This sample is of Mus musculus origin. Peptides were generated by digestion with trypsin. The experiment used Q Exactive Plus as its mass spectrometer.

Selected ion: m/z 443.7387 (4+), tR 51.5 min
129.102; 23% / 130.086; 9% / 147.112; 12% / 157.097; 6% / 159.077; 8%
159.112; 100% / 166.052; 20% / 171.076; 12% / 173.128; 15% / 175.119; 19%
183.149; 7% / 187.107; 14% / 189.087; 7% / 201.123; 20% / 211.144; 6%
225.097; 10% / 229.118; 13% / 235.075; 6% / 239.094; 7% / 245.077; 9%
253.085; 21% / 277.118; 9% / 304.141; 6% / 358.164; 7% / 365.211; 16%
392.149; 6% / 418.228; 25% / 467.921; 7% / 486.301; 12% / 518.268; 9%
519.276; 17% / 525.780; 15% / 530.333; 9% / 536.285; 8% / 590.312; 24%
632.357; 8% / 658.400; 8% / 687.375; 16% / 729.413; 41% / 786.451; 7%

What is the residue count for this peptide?
17 residues in total.

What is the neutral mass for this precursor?
1770.926 Da, i.e. (m/z − 1.00728) × 4.

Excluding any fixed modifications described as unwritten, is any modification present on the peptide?
Nope.

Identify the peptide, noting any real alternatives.
SVPSHTLPSHPLTPSSK (very high, 99%)

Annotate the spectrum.
159.112 is a2, 729.413 is y7, 418.228 is y4, 129.102 is y1-18, 519.276 is y5, 365.211 is y7^2, 525.780 is y10^2, 187.107 is b2, 147.112 is y1, 225.097 is SH internal, 130.086 is y1-17, 632.357 is y6, 536.285 is PSHTL internal, 467.921 is y13^3, 183.149 is LP-28 internal, 211.144 is LP internal

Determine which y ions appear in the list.
y1, y4, y5, y6, y7, y10 and y13.

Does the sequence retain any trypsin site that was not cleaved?
None present.

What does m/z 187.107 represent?
The ion b2 gives the peak at m/z 187.107; it corresponds to the first 2 residues (SV), charge 1+.